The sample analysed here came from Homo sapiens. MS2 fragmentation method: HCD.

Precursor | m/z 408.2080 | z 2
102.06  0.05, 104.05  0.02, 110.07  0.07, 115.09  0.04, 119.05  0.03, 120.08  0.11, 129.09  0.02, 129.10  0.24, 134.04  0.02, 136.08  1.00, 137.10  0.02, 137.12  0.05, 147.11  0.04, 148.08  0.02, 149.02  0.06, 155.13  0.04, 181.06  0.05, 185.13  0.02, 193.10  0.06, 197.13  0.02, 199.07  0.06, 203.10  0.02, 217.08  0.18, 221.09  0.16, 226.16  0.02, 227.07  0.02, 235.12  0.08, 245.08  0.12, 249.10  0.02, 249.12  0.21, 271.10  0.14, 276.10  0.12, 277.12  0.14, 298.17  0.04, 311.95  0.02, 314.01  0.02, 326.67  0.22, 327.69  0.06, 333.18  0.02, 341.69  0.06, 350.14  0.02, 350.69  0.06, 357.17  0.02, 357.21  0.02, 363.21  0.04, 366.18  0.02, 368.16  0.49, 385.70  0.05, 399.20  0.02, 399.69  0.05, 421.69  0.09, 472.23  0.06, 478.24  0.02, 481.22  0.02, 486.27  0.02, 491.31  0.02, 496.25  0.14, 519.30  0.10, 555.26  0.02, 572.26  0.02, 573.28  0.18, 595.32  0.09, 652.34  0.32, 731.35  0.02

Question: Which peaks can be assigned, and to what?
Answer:
y1+ +D 134.04
y2+ +H 271.10
y3+ +P 368.16
y4+ +K 496.25
y5+ +V 595.32
y5++ 298.17
y6+ +G 652.34
y6++ 326.67
b2+ +YG 221.09
b6++ 341.69
y3-H2O+ 350.14
y4-H2O+ 478.24
b6-NH3++ 333.18
a2+ 193.10
parent-H2O++ 399.20
parent-NH3++ 399.69
int(PH) 235.12
int(KPH) 363.21
imm. H 110.07
imm. Y 136.08

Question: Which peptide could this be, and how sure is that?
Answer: YGVKPHD
Estimated confidence: 0.99
Other possibilities: -

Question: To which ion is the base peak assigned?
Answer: m/z 136.08, ion imm. Y, the immonium ion of tyrosine.

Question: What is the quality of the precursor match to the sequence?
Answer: Calculation gives m/z 408.2060, hence an error of +5.0 ppm.

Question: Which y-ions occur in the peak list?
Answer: y1, y2, y3, y4, y5 and y6.

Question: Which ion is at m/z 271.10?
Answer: The ion y2+ accounts for m/z 271.10: the last 2 residues (HD), charge 1+.